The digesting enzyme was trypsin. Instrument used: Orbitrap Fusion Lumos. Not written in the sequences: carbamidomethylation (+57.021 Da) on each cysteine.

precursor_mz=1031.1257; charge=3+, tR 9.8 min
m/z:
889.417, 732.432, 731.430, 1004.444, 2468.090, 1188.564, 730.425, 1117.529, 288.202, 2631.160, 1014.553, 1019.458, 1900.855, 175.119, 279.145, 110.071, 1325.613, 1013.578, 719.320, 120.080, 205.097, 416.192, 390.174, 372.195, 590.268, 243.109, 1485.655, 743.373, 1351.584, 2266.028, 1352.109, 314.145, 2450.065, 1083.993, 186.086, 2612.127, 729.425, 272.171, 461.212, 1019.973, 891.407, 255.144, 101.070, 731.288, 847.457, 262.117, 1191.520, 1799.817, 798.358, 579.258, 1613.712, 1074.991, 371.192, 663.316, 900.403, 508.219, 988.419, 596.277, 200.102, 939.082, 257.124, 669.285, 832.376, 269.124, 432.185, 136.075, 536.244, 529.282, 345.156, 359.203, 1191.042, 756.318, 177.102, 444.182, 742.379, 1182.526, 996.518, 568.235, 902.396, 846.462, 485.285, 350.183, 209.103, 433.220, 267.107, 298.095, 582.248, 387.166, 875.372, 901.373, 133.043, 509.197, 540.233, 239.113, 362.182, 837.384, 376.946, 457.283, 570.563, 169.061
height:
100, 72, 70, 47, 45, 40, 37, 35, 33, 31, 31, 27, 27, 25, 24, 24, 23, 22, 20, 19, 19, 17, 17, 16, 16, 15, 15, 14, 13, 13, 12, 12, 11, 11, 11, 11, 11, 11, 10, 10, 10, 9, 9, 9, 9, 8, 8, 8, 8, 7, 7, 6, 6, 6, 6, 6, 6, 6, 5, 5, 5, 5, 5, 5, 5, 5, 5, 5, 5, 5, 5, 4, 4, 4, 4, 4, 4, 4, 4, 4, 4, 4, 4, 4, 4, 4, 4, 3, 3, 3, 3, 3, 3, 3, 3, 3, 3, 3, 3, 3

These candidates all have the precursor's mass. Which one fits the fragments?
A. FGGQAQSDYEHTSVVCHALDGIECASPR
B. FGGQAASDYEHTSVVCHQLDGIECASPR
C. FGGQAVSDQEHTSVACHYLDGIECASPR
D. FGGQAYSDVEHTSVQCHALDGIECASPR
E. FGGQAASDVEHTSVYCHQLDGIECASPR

The answer is D, FGGQAYSDVEHTSVQCHALDGIECASPR.

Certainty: 99%
Fragment assignments: 101.070 -> Imm-Q; 110.071 -> Imm-H; 120.080 -> Imm-F; 133.043 -> Imm-C(cam); 136.075 -> Imm-Y; 175.119 -> y1; 177.102 -> a2; 186.086 -> internal-GQ; 200.102 -> internal-QA; 205.097 -> b2; 209.103 -> internal-HA; 239.113 -> internal-HT; 243.109 -> internal-GGQ; 255.144 -> y2-NH3; 257.124 -> internal-GQA; 262.117 -> b3; 267.107 -> internal-EH; 272.171 -> y2; 298.095 -> internal-CH; 314.145 -> internal-GGQA; 359.203 -> y3; 362.182 -> a4; 390.174 -> b4; 433.220 -> a5; 444.182 -> b5-NH3; 461.212 -> b5; 590.268 -> y5; 663.316 -> y12++; 719.320 -> y6; 798.358 -> y14-H2O++; 875.372 -> b16-NH3++; 889.417 -> y8; 891.407 -> y16-H2O++; 900.403 -> y16++; 1004.444 -> y9; 1019.458 -> y18++; 1074.991 -> y19-H2O++; 1083.993 -> y19++; 1117.529 -> y10; 1182.526 -> y21-NH3++; 1188.564 -> y11; 1191.042 -> y21++; 1191.520 -> b11; 1325.613 -> y12; 1351.584 -> y24++; 1485.655 -> y13; 1613.712 -> y14; 1799.817 -> y16; 1900.855 -> y17; 2266.028 -> y20; 2450.065 -> y22-H2O; 2468.090 -> y22; 2631.160 -> y23